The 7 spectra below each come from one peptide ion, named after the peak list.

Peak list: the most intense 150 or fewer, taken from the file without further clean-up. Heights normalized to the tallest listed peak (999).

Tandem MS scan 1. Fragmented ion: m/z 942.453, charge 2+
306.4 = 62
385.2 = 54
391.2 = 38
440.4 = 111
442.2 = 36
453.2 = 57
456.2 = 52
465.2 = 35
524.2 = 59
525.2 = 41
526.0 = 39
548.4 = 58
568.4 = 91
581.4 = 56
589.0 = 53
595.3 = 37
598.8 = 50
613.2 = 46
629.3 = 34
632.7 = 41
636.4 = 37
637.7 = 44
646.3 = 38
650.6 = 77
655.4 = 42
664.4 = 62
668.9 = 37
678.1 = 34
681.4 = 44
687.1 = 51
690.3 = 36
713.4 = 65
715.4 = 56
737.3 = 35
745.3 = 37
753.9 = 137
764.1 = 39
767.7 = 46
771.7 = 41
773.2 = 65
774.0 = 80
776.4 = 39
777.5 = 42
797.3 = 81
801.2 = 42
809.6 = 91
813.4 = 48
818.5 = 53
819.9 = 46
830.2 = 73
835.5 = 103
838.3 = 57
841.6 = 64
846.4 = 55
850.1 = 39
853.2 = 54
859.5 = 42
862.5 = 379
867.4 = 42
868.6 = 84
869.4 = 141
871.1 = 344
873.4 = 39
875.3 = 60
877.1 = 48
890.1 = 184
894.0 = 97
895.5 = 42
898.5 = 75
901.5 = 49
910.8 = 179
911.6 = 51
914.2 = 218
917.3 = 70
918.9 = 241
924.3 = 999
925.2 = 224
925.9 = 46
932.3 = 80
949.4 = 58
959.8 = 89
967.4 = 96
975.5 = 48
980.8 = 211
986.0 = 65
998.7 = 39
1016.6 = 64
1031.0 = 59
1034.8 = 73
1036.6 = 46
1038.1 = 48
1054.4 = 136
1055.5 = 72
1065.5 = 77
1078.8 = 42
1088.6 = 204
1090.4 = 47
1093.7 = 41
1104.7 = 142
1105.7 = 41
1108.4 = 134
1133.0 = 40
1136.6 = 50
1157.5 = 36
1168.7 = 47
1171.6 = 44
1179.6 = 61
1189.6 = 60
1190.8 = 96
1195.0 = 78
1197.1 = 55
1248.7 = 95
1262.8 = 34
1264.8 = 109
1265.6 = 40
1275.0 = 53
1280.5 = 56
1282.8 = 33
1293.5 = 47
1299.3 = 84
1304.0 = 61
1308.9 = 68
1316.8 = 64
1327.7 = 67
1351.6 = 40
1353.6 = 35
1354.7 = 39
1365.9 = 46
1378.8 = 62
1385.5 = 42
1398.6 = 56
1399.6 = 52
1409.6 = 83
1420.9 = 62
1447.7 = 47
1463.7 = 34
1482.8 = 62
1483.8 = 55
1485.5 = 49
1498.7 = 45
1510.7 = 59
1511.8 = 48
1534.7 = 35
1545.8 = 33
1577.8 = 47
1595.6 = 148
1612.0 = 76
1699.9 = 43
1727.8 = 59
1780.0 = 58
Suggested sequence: GVDTIAC[+57.0215]ISVNDAFVM[+15.9949]R - probable
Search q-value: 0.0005 | Taxon: Ceratopteris richardii | Precursor neutral mass: 1882.891 Da
Assigned peaks: 568.4 is y4; 868.6 is y7; 967.4 is y8; 1054.4 is y9; 1327.7 is y11; 1398.6 is y12; 1727.8 is y15; 914.2 is y16++; 917.3 is b9; 1016.6 is b10; 1463.7 is b14; 737.3 is y6-NH3; 949.4 is y8-H2O; 1036.6 is y9-H2O; 1595.6 is y14-NH3; 1545.8 is b15-NH3; 1055.5 is y9 iso1; 1399.6 is y12 iso1

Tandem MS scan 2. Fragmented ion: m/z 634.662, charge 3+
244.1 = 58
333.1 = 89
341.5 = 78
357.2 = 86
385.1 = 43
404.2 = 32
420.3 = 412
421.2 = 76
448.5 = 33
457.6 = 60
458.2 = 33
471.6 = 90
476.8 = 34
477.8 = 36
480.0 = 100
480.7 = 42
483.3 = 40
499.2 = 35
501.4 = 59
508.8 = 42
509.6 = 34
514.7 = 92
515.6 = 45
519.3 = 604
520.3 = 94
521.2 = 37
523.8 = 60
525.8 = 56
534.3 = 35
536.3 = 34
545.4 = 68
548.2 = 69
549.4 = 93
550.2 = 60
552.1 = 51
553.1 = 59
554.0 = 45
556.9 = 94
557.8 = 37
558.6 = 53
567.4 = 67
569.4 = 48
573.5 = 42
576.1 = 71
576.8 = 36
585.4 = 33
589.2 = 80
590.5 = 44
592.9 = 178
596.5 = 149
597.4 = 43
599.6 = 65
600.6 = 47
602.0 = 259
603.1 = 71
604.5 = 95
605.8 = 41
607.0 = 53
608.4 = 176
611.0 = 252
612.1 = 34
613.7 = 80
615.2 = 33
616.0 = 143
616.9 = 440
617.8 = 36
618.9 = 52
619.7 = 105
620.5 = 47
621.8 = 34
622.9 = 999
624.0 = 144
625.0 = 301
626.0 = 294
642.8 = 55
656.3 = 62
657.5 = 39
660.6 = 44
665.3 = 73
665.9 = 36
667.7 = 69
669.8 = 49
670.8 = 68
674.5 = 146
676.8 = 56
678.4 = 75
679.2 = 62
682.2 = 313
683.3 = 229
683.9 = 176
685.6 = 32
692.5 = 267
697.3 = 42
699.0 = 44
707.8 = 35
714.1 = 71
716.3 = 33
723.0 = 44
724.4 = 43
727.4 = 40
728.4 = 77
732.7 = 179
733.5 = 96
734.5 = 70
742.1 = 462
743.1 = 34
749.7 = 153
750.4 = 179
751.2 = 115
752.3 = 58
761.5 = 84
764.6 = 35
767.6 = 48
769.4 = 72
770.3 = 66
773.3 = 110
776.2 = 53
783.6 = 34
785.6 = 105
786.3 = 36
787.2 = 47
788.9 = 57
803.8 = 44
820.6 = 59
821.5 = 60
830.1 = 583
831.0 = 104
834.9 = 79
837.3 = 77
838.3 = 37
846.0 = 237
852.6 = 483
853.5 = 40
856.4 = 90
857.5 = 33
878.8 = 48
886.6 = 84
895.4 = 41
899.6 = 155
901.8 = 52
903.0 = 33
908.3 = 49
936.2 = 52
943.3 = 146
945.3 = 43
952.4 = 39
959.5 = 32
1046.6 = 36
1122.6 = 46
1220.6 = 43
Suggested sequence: VVTLHPNPTSSSYVSTGR - secure
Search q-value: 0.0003 | Taxon: Ceratopteris richardii | Precursor neutral mass: 1900.964 Da
Assigned peaks: 333.1 is y3; 420.3 is y4; 519.3 is y5; 682.2 is y6; 769.4 is y7; 856.4 is y8; 943.3 is y9; 852.6 is y16++; 761.5 is b7; 959.5 is b9; 1046.6 is b10; 1220.6 is b12; 611.0 is b12++; 692.5 is b13++; 742.1 is b14++; 785.6 is b15++; 602.0 is b12-H2O++ or y17+++; 421.2 is y4 iso1; 520.3 is y5 iso1; 857.5 is y8 iso1

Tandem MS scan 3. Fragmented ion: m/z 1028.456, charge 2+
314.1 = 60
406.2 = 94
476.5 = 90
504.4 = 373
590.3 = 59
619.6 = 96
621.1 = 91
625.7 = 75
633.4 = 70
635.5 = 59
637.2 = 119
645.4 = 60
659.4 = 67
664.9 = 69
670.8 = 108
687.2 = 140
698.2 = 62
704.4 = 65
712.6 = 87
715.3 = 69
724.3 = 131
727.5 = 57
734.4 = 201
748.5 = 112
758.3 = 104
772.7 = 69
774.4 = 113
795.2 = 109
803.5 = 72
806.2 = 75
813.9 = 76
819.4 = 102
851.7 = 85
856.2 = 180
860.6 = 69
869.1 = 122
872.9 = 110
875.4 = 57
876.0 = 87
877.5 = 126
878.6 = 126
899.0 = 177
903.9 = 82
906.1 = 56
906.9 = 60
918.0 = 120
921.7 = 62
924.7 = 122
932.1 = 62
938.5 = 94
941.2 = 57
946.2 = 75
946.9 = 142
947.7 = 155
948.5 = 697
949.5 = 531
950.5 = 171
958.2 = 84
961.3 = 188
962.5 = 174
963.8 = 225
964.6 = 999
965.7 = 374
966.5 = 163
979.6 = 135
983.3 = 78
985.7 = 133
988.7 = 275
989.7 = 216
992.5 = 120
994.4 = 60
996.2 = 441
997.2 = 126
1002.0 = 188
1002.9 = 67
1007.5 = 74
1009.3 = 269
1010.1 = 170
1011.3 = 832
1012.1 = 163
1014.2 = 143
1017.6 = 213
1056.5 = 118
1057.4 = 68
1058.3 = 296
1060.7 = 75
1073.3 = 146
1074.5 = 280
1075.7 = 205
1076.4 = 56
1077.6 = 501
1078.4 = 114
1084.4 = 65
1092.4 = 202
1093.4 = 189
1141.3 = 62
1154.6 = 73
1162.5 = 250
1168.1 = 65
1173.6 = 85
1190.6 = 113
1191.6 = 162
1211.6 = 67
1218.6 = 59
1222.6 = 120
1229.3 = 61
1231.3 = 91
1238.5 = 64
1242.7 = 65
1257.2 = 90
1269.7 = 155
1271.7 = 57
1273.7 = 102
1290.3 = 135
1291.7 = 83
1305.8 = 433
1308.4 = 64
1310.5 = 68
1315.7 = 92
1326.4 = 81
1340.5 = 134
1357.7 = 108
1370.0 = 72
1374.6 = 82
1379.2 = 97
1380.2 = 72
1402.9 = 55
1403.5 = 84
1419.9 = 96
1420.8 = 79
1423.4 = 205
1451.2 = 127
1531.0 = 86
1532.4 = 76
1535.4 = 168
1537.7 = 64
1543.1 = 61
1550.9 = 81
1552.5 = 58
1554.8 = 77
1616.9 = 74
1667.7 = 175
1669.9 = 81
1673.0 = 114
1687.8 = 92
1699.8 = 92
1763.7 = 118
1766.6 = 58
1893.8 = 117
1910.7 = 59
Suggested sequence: SASM[+15.9949]DENDLLSEDEPLFK - secure
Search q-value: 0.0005 | Taxon: Ceratopteris richardii | Precursor neutral mass: 2054.897 Da
Assigned peaks: 504.4 is y4; 633.4 is y5; 748.5 is y6; 877.5 is y7; 964.6 is y8; 1077.6 is y9; 1190.6 is y10; 1305.8 is y11; 1419.9 is y12; 906.1 is y15++; 637.2 is b6; 979.6 is b9; 1092.4 is b10; 1308.4 is b12; 1423.4 is b13; 1552.5 is b14; 1060.7 is y9-NH3; 1173.6 is y10-NH3; 734.4 is b7-NH3; 961.3 is b9-H2O; 1074.5 is b10-H2O; 1162.5 is b11-NH3; 965.7 is y8 iso1; 1078.4 is y9 iso1; 1420.8 is y12 iso1

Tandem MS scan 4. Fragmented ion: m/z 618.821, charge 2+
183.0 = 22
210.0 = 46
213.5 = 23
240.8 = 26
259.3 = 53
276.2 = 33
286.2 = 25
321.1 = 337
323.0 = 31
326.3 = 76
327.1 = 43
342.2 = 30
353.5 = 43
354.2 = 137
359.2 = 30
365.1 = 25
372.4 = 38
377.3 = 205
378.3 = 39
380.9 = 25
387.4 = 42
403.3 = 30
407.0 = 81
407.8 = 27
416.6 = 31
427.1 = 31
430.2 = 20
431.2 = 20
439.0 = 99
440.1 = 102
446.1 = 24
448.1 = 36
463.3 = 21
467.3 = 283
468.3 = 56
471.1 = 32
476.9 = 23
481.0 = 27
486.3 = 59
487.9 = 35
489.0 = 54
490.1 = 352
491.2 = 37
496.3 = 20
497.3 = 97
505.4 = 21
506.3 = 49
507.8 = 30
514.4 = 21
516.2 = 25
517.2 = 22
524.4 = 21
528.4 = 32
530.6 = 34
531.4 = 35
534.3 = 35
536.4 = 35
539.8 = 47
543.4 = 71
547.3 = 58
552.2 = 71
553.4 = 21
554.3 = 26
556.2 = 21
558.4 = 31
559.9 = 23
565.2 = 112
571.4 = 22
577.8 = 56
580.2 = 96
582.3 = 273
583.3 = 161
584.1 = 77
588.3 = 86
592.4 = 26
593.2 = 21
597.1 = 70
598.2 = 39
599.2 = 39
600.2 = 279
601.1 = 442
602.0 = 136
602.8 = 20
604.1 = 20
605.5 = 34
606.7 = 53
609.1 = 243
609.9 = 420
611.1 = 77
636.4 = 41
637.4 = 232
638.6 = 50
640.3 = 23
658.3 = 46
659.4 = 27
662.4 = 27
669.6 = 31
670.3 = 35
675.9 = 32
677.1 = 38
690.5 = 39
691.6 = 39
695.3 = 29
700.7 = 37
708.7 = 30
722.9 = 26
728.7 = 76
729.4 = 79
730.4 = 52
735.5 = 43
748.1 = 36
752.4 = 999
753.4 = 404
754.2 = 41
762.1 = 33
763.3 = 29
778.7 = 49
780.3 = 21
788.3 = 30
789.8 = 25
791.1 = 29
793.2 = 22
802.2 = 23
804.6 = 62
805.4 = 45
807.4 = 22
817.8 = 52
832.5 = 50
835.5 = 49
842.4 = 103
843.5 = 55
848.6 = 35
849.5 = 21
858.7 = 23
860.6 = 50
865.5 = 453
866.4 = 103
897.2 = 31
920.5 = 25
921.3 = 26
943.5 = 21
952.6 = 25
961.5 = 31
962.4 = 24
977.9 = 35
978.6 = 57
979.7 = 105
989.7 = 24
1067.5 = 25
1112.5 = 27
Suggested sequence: EEIIDFLTEK - secure
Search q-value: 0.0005 | Precursor neutral mass: 1235.627 Da
Assigned peaks: 276.2 is y2; 377.3 is y3; 637.4 is y5; 752.4 is y6; 865.5 is y7; 978.6 is y8; 600.2 is b5; 354.2 is b3-H2O; 467.3 is b4-H2O; 582.3 is b5-H2O; 729.4 is b6-H2O; 842.4 is b7-H2O; 943.5 is b8-H2O; 490.1 is y8++ or y4; 609.9 is prec-H2O++; 378.3 is y3 iso1; 468.3 is b4-H2O iso1; 753.4 is y6 iso1; 843.5 is b7-H2O iso1; 866.4 is y7 iso1

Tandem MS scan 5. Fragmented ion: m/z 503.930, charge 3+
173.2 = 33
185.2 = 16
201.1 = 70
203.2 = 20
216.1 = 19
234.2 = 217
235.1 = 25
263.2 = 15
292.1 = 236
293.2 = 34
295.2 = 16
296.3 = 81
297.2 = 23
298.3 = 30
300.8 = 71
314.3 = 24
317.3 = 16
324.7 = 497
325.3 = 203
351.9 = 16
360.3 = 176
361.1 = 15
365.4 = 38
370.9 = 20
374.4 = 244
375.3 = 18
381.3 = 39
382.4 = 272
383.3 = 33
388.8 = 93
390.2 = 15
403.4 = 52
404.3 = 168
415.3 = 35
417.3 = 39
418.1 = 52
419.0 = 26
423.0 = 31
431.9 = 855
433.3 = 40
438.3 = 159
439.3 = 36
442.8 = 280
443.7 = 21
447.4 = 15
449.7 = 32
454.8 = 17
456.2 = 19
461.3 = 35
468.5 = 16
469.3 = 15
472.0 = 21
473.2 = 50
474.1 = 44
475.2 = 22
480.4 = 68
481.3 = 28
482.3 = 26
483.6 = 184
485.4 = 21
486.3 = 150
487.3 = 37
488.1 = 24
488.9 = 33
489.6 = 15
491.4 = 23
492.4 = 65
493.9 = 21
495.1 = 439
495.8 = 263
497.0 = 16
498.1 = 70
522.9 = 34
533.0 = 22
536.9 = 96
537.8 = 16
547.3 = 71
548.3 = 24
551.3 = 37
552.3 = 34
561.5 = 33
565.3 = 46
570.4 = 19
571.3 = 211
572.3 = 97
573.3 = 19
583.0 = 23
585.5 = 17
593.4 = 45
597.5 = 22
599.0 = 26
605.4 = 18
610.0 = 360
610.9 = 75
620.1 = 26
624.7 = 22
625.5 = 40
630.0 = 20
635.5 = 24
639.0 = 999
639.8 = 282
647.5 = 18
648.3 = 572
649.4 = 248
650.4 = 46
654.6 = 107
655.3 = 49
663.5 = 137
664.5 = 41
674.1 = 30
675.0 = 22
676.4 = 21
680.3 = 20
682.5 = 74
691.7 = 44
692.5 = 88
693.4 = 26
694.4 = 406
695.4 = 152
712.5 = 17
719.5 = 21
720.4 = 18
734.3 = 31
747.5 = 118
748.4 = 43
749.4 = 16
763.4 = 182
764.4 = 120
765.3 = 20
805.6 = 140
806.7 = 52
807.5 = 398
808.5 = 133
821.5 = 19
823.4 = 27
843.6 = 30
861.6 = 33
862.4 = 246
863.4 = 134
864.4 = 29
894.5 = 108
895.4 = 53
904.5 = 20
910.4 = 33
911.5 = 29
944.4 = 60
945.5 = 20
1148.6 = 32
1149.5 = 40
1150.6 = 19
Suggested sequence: KYPGGPFDPLGFSK - secure
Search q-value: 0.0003 | Taxon: Ceratopteris richardii | Precursor neutral mass: 1508.768 Da
Assigned peaks: 234.2 is y2; 381.3 is y3; 438.3 is y4; 551.3 is y5; 648.3 is y6; 324.7 is y6++; 763.4 is y7; 382.4 is y7++; 910.4 is y8; 610.0 is y12++; 292.1 is b2; 747.5 is b7; 374.4 is b7++; 862.4 is b8; 431.9 is b8++; 536.9 is b10++; 639.0 is b12++; 486.3 is b5-NH3; 439.3 is y4 iso1; 487.3 is b5-NH3 iso1; 649.4 is y6 iso1; 748.4 is b7 iso1; 863.4 is b8 iso1

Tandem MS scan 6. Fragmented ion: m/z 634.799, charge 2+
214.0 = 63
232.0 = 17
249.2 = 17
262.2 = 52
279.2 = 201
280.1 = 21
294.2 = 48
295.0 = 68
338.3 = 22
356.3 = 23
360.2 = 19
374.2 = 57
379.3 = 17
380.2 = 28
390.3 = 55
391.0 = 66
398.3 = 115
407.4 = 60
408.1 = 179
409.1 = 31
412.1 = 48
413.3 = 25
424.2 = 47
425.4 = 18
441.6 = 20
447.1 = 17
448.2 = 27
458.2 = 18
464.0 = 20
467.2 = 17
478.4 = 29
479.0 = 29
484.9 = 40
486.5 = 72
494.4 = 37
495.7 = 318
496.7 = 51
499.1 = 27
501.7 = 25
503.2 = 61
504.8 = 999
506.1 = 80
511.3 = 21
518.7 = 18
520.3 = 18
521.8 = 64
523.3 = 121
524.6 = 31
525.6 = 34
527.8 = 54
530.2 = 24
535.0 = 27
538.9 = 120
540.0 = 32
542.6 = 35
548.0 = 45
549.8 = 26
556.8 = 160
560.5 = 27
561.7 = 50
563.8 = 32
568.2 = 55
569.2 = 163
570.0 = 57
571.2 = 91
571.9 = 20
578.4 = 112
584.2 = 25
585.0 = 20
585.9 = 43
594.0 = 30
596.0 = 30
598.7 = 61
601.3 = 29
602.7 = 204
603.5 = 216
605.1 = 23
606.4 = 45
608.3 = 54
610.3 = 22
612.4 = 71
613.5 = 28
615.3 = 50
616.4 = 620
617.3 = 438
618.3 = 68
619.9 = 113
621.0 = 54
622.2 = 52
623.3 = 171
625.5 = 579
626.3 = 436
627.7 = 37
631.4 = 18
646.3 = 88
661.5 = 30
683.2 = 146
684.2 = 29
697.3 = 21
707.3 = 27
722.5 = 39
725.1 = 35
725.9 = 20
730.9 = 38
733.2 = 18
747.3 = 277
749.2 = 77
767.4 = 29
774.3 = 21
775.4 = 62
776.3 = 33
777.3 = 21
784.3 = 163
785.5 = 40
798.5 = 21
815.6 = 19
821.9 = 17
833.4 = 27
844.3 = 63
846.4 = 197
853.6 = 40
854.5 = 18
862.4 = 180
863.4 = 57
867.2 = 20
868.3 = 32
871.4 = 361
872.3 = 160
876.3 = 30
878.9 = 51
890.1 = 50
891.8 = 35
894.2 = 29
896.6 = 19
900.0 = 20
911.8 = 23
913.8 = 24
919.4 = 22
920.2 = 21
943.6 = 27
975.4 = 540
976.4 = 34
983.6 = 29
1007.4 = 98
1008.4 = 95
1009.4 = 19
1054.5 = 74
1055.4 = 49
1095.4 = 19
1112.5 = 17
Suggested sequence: LFHSTYEESR - secure
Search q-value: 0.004 | Taxon: Ceratopteris richardii | Precursor neutral mass: 1267.583 Da
Assigned peaks: 262.2 is y2; 683.2 is y5; 784.3 is y6; 871.4 is y7; 504.8 is y8++; 578.4 is y9++; 398.3 is b3; 1007.4 is b8; 380.2 is b3-H2O; 625.5 is prec-H2O++; 684.2 is y5 iso1; 785.5 is y6 iso1; 872.3 is y7 iso1

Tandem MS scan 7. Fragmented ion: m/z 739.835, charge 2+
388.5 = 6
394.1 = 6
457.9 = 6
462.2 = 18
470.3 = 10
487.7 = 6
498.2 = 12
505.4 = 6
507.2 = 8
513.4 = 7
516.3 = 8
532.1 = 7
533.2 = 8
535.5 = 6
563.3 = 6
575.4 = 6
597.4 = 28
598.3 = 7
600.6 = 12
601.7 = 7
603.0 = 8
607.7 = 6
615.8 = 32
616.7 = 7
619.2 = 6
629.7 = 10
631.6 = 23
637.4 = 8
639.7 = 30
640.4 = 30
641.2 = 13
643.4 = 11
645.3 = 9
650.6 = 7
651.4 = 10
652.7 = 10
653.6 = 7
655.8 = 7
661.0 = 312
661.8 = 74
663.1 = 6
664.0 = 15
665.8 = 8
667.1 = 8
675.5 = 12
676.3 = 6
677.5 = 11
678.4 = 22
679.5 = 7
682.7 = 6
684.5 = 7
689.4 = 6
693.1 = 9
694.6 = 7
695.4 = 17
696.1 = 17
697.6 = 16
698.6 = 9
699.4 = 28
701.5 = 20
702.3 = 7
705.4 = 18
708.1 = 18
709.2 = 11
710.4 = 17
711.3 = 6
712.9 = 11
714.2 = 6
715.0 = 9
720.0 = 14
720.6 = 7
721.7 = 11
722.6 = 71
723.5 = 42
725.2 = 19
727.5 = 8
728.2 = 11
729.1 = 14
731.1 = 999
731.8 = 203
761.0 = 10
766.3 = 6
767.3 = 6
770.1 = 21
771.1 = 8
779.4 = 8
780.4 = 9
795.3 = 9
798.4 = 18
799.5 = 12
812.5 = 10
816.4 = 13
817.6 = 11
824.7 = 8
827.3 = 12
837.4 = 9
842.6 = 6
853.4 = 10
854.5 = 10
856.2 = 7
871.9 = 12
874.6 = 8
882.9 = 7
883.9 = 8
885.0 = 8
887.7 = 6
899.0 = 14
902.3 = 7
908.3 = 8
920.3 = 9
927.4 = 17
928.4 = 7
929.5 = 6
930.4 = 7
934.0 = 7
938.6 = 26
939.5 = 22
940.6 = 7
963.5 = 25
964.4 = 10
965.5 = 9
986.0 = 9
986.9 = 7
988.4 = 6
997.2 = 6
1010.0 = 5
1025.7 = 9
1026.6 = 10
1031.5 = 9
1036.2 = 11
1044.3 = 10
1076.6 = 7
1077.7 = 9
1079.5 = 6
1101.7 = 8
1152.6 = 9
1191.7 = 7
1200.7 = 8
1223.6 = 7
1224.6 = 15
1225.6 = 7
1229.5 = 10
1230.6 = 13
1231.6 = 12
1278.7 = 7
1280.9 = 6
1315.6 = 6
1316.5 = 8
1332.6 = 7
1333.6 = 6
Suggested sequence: GTPM[+15.9949]IFDNNYYK - probable
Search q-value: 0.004 | Precursor neutral mass: 1477.655 Da
Assigned peaks: 963.5 is y7; 661.0 is y10++; 731.1 is prec-H2O++; 964.4 is y7 iso1

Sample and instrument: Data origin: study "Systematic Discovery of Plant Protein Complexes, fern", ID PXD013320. Species: Ceratopteris richardii. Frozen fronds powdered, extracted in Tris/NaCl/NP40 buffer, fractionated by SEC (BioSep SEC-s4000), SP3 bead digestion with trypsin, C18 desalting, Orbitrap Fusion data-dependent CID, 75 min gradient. Proteins were subjected to digestion with trypsin. The instrument in this experiment was Orbitrap Fusion. Expect fragment mass errors of up to 0.5 m/z.